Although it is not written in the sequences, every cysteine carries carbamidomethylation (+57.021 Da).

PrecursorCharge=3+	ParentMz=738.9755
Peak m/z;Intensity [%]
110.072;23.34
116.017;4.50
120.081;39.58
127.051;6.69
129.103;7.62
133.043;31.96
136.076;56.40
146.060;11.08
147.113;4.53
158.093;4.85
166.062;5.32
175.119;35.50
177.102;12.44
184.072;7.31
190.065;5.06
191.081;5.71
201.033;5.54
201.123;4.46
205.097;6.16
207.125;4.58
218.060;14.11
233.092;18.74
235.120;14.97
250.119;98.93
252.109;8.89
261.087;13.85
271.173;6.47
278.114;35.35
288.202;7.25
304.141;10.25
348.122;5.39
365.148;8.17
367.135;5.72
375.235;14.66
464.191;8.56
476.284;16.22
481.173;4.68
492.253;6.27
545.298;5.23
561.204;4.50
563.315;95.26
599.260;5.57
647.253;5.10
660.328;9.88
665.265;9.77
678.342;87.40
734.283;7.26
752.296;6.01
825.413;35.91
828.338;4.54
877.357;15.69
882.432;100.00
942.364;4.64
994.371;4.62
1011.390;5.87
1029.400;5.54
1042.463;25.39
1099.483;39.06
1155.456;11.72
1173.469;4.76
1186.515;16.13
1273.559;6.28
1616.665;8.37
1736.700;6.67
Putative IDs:
1) NYSPHNDNSSGCGFDSTSLR (prob. 99%)
Mass error: +0.7 ppm; Matched intensity: 89%; Bonds covered: 17 of 19; Precursor neutral mass: 2213.905 Da; Residues whose order the peaks leave open: N1-Y2, N6-D7
Fragment matches:
110.072: immonium H
120.081: immonium F
133.043: immonium C(cam)
136.076: immonium Y
158.093: y1-NH3
175.119: y1
177.102: GF-CO internal
190.065: GC-CO internal
201.123: SL internal
205.097: GF internal
207.125: PH-CO internal
218.060: GC internal
235.120: PH internal
250.119: a2
252.109: HN internal
261.087: b2-NH3
271.173: y2-NH3
278.114: b2
288.202: y2
348.122: b3-NH3
365.148: b3
367.135: HND internal
375.235: y3
464.191: PHND internal
476.284: y4
545.298: y5-H2O
563.315: y5
599.260: b5
660.328: y6-H2O
665.265: PHNDNS internal
678.342: y6
825.413: y7
828.338: b7
877.357: y16(2+)
882.432: y8
942.364: b8
1011.390: b9-H2O
1029.400: b9
1042.463: y9
1099.483: y10
1155.456: b11-H2O
1173.469: b11
1186.515: y11
1273.559: y12
1616.665: y15
1736.700: y16-NH3

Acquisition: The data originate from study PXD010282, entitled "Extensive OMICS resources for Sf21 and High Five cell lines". Organisms in this study: Spodoptera frugiperda and Trichoplusia ni. Conditions of this sample: strain: Sf21; material: cells; extract: tryptic peptides, high pH reversed-phase prefractionated; method: MaxQuant Andromeda peak list, HCD FTMS. Digestion: trypsin. Charge deconvolution was applied to those fragments whose charge was readable.